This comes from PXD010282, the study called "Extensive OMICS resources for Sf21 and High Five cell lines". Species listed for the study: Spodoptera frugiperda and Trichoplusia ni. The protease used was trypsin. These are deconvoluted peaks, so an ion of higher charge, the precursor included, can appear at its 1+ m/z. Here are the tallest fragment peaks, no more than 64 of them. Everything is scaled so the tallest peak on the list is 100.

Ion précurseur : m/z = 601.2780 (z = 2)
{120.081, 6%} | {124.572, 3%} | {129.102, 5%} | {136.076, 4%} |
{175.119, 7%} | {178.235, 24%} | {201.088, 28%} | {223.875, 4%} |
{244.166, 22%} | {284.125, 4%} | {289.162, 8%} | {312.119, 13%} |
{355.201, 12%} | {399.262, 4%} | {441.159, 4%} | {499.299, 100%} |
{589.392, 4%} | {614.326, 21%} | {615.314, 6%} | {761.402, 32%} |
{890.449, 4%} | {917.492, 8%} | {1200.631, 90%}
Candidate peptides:
1. [-17.0265]-QEAEFDPINR (high, 99%)
Formula: C52H76N14O19
Intensity explained: 54%
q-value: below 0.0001
Source protein: Transmembrane protein 127-like (LOC113497982, A0A7E5VZ80)
Position in protein: 79-88
Fragment annotation:
y1: 175.119
y2: 289.162
y4: 499.299
y5: 614.326
y6: 761.402
b3: 312.119
b4: 441.159
a3: 284.125
internal-EA: 201.088
imm(F): 120.081